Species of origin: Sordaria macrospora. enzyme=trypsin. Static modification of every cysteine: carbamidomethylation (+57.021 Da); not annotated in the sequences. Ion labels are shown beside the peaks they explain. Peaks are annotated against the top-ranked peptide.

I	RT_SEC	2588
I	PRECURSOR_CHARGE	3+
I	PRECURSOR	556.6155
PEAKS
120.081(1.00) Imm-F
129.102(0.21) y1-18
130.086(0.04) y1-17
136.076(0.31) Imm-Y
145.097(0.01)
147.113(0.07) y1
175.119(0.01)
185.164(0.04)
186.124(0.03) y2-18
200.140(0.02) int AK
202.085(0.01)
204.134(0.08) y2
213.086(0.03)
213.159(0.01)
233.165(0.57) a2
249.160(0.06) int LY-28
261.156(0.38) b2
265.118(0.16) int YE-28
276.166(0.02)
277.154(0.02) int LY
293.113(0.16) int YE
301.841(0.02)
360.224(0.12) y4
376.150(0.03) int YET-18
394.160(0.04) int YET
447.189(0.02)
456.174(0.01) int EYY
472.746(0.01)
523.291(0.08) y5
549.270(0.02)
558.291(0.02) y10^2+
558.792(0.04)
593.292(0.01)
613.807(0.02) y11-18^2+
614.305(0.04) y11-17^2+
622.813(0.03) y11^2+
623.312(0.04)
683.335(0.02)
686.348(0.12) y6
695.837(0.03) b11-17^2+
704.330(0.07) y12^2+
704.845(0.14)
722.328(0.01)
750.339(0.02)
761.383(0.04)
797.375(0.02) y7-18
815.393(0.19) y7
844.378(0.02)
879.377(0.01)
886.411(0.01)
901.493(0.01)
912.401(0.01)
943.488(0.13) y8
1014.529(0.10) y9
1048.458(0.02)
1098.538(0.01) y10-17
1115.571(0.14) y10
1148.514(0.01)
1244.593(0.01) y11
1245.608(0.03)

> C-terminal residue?
Lysine, written K.

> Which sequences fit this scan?
FLYETAKEYYVGGK - 99%

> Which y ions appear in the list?
y1, y2, y4, y5, y6, y7, y8, y9, y10, y11 and y12.

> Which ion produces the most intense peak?
m/z 120.081 is assigned as Imm-F, that is, the immonium ion of phenylalanine.